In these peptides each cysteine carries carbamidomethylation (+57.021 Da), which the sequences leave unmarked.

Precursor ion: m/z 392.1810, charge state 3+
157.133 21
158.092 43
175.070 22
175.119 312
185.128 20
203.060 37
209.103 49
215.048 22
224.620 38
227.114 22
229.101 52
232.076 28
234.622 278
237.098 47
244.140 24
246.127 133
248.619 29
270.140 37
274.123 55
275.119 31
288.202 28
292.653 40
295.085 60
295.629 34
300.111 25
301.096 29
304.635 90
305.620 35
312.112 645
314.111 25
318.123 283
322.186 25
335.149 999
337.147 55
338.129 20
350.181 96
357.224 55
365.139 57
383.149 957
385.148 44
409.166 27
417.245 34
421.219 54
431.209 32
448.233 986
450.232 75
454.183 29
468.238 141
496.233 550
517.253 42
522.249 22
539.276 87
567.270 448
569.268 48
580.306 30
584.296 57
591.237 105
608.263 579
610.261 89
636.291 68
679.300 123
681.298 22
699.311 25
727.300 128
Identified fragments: 157.133 int(AL-CO) | 158.092 y1-NH3 | 175.119 y1 | 185.128 int(AL) | 209.103 int(HA) | 224.620 y3 2+ | 232.076 int(AC) | 246.127 int(CI-CO) | 248.619 b4 2+ | 274.123 int(CI) | 304.635 y4 2+ | 312.112 b2 | 318.123 y2-NH3 | 322.186 int(HAL) | 335.149 y2 | 365.139 b3-H2O | 383.149 b3 | 431.209 y3-NH3 | 448.233 y3 | 468.238 a4 | 496.233 b4 | 539.276 a5 | 567.270 b5 | 591.237 y4-NH3 | 608.263 y4 | 679.300 y5 | 727.300 b6
Rank 1: (+43.01)-MHALACICR - 80% / something unlisted - 20%
Neutral mass: 1173.521 Da

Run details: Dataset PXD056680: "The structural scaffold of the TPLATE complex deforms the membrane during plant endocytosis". Taxon: Arabidopsis thaliana. Cleaved with trypsin.